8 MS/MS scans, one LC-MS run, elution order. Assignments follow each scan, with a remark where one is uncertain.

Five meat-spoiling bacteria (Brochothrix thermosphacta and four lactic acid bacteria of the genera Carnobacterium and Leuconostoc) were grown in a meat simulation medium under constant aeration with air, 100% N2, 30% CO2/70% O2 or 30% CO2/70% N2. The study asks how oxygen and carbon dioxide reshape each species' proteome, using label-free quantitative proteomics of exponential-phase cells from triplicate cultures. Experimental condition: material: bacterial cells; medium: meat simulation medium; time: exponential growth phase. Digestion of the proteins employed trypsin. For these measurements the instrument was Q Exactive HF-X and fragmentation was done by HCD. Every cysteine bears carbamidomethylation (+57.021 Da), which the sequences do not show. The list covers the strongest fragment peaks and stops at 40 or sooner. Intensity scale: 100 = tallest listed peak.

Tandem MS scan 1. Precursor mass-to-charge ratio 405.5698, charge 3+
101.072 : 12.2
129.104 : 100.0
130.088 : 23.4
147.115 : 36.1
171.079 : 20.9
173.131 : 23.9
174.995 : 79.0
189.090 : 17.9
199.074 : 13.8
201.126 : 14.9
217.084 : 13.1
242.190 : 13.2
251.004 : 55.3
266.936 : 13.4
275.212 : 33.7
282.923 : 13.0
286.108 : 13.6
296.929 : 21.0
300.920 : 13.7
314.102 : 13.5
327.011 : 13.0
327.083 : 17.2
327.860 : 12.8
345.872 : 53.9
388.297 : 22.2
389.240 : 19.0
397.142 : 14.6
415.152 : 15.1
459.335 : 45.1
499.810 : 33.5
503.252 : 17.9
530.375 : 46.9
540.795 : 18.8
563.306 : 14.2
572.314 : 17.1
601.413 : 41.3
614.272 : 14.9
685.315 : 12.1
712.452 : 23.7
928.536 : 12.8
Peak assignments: y1 +K 147.115, y2 +K 275.212, y3 +L 388.297, y4 +A 459.335, y5 +A 530.375, y6 +A 601.413, b2 +VT 201.126, y1-H2O 129.104, y1-NH3 130.088, y7-NH3 712.452, a2 173.131, internal TSD[-18.0106] 286.108, imm. Q 101.072
Peptide: VTSD[-18.0106]TQAAALKK
Conf.: 35%
Runners-up: VTSDT[-18.0106]QAAALKK (30%); VTS[-18.0106]DTQAAALKK (25%)
Same sequence; the site is what is uncertain.
Taxon: Brochothrix thermosphacta | Precursor neutral mass: 1213.688 Da

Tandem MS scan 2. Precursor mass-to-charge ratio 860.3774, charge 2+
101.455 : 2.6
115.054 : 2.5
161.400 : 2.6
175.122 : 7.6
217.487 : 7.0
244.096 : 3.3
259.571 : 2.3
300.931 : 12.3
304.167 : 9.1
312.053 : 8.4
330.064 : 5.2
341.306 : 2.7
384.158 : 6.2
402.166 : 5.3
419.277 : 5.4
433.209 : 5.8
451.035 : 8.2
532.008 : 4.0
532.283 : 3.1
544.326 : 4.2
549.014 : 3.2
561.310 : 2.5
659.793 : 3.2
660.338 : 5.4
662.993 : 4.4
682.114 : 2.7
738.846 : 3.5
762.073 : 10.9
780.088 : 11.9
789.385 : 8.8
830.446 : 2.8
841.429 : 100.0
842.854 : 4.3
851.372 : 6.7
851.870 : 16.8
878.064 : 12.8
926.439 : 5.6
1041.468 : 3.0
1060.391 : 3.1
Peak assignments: y1 +R 175.122, y2 +E 304.167, y3 +E 433.209, y4 +V 532.283, y5 +Q 660.338, y6 +E 789.385, y7 +H 926.439, y8 +D 1041.468, y10(2+) +YN 659.793, b2 +[+27.9949]-QS 244.096, b4 +GT 402.166, b9 1060.391, b4-H2O 384.158, precursor-H2O(2+) 851.372, precursor-NH3(2+) 851.870
Peptide: [+27.9949]-QSGTYNDHEQVEER
Conf.: 70%
Runners-up: QS[+27.9949]GTYNDHEQVEER (15%)
Same sequence; the site is what is uncertain.
Taxon: Brochothrix thermosphacta | Precursor neutral mass: 1718.740 Da

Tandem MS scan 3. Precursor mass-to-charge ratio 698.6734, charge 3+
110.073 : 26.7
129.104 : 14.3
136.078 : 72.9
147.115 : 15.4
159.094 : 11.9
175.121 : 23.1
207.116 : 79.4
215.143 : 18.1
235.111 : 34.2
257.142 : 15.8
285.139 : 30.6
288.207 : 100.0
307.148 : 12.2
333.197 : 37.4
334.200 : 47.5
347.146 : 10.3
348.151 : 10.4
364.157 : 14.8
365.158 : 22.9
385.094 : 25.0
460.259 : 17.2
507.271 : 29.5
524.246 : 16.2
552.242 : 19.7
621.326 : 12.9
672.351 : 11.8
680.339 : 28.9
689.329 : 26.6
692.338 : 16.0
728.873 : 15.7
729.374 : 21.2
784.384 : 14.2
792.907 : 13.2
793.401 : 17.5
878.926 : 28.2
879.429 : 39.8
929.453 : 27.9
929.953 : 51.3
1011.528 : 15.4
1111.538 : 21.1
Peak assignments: y1 +K 147.115, y2 +C 307.148, y4(2+) +VY 285.139, y4-NH3 552.242, y11-H2O(2+) 689.329, imm. H 110.073, imm. Y 136.078
Peptide: DDAQLREIENGHFVYCK
Conf.: 30%
Precursor neutral mass: 2092.998 Da

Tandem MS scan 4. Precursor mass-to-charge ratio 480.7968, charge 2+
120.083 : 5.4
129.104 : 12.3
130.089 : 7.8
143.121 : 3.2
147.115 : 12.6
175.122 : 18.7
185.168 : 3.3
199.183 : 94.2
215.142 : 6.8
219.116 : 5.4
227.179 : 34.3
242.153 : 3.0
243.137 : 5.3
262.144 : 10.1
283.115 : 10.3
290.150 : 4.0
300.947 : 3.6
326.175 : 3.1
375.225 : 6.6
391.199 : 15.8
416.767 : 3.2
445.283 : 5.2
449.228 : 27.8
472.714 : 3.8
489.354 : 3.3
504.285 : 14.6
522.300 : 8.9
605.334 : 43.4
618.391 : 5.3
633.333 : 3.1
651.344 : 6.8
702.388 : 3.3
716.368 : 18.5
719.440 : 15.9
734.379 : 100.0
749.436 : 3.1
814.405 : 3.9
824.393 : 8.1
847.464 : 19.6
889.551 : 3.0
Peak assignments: y1 +K 147.115, y5 618.391, y6 +T 719.440, y7(2+) +L 416.767, y8 +G 889.551, y8(2+) 445.283, b3 +AGL 242.153, y1-H2O 129.104, y1-NH3 130.089
Peptide: AGLTETLKK
Conf.: 90%
Share of listed intensity explained: 12% | Taxon: Brochothrix thermosphacta | Precursor neutral mass: 959.579 Da

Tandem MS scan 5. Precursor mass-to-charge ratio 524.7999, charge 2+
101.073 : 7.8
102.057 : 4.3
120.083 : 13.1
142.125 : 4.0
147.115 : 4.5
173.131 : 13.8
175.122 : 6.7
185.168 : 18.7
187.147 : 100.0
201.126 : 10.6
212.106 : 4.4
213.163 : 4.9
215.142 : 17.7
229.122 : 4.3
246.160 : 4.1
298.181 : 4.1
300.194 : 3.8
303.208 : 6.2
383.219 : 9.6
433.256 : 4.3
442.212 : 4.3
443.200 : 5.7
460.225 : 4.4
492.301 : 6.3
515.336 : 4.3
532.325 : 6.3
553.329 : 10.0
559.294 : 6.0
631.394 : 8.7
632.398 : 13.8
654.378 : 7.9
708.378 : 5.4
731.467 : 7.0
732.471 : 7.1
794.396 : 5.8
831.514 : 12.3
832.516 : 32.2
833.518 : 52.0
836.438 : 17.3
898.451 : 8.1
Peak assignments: y1 +R 175.122, y4 +GFI 492.301, y6 +TN[+0.9840] 708.378, y8 +GA 836.438, b2 +LV 213.163, a2 185.168, imm. F 120.083
Peptide: LVGATN[+0.9840]GFIR
Conf.: 65%
Precursor neutral mass: 1047.585 Da

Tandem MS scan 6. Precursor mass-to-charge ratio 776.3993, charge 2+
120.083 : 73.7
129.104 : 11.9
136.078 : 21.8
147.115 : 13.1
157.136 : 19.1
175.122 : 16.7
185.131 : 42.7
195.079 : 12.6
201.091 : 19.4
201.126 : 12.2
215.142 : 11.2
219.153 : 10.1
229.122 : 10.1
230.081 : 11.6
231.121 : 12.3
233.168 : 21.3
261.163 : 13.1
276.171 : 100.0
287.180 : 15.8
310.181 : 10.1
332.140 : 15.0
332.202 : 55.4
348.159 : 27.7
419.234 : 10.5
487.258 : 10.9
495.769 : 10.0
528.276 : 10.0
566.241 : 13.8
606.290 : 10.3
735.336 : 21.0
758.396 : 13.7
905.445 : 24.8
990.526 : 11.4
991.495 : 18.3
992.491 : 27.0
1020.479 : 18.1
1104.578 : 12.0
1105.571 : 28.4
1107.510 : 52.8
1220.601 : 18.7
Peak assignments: y1 +R 175.122, y2 +T 276.171, y5 +NTN[+0.9840] 606.290, y6 +E 735.336, y8 +GI 905.445, y9 +D 1020.479, y10 +S 1107.510, y11 +L 1220.601, b2 +IA 185.131, b3 +F 332.202, a2 157.136, internal LS 201.126, internal FL-CO 233.168, internal FL 261.163, internal AFLS 419.234, imm. F 120.083
Peptide: IAFLSDGIENTN[+0.9840]TR
Conf.: 95%
Share of listed intensity explained: 59% | Taxon: Brochothrix thermosphacta | Precursor neutral mass: 1550.784 Da

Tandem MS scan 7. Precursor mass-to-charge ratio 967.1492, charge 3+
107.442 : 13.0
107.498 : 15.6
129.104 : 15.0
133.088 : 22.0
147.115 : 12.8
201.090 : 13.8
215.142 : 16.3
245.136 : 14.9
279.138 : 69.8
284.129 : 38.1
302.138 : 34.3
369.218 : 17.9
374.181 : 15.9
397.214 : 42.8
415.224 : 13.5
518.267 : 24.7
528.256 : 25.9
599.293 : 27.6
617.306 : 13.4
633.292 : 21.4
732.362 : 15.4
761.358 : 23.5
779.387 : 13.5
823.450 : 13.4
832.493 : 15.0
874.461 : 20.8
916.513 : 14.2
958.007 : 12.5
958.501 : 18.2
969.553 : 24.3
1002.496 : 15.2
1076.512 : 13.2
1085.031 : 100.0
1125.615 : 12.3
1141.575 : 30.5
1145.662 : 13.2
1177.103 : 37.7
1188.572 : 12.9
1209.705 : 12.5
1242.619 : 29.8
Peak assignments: y1 +K 147.115, y4 +EQN 518.267, y5 +D 633.292, y6 +V 732.362, y9 +GNV 1002.496, y11 +GE 1188.572, y20(2+) 1085.031, y21(2+) +L 1141.575, y22(2+) +A 1177.103, y23(2+) +M 1242.619, b2 +EA 201.090, b3 +T 302.138, b4 +L 415.224, b6 +MA 617.306, y1-H2O 129.104, y20-NH3(2+) 1076.512, b3-H2O 284.129, b4-H2O 397.214, b5-H2O 528.256, b6-H2O 599.293, internal TL 215.142, internal LM 245.136, internal ALPS 369.218
Peptide: EATLMALPSQLHGDVFGEGNVVDEQNK with an M+1 precursor
Conf.: 90%
Share of listed intensity explained: 64% | Precursor neutral mass: 2898.426 Da (M+1 peak)

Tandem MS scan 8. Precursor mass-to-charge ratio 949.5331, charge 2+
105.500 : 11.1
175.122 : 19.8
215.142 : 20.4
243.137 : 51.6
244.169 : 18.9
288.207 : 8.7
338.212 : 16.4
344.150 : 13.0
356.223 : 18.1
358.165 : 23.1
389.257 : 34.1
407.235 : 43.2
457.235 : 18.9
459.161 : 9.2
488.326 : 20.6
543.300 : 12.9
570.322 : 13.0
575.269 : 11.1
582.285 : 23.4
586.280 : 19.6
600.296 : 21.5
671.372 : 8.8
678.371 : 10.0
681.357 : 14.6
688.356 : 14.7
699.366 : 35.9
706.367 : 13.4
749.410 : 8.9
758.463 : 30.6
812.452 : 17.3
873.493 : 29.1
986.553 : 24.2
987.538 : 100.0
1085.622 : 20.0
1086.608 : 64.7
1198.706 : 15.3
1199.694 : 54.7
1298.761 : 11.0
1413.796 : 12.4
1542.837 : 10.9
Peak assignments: y1 +R 175.122, y2 +I 288.207, y3 +T 389.257, y4 +V 488.326, y7 +GNV 758.463, y8 +N[+0.9840] 873.493, y9 +N 987.538, y10 +V 1086.608, y11 +L 1199.694, y12 +V 1298.761, y13 +D 1413.796, y14 +E 1542.837, b2 +EL 243.137, b3 +I 356.223, b5 +ED 600.296, b6 +V 699.366, b7 +L 812.452, b3-H2O 338.212, b5-H2O 582.285, b6-H2O 681.357, a2 215.142, a6 671.372, internal EDV 344.150, internal IED 358.165, internal IEDV 457.235
Peptide: ELIEDVLVNN[+0.9840]GNVVTIR
Conf.: 99%
Share of listed intensity explained: 73% | Precursor neutral mass: 1897.052 Da